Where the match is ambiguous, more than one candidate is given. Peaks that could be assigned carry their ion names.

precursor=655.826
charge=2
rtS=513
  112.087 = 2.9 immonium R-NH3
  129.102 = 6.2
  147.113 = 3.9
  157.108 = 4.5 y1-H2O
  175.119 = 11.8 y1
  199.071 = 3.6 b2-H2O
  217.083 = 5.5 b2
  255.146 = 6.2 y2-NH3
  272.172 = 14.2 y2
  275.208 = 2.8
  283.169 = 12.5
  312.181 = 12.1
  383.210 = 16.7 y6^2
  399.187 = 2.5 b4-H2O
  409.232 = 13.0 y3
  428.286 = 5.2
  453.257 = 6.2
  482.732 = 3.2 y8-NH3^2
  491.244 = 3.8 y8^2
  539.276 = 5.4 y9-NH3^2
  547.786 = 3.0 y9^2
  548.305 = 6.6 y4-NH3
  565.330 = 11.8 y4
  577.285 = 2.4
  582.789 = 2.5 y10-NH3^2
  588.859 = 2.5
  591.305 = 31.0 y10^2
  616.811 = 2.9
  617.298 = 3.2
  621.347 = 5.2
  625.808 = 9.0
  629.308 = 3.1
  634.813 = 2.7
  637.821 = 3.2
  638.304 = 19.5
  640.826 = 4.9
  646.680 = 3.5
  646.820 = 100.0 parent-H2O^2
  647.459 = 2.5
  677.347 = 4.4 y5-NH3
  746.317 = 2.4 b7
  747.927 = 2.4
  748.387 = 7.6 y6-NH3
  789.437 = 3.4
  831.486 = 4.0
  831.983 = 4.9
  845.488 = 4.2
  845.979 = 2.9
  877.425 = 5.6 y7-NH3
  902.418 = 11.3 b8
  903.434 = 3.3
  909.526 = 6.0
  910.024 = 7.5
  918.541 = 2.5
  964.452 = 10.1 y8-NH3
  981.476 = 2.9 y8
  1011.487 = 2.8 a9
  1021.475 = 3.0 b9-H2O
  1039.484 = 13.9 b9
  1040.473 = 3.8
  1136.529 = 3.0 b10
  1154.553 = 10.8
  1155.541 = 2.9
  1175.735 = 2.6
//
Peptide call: ESLSEAERHPR
Match confidence: confident, 99%
Other candidates: n/a
Formula: C53H87N19O20
Monoisotopic mass: 1309.6375 Da
Source protein: Uncharacterized protein (Amuc_1426, B2UKX5)
Measured neutral mass: 1309.637 Da
Stretches of unproven order: S4-E5, A6-E7

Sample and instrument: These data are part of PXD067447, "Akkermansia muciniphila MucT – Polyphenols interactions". Species sampled: Akkermansia muciniphila ATCC BAA-835. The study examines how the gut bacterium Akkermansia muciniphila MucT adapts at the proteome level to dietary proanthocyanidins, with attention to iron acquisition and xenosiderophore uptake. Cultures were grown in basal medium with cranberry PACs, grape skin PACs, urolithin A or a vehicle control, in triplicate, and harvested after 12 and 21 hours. Sample conditions: strain: MucT (ATCC BAA-835); material: cells; medium: basal medium; treatment: vehicle control; time: 12 h. Protein cleavage by trypsin. Instrument and fragmentation method: Orbitrap Exploris 480, HCD.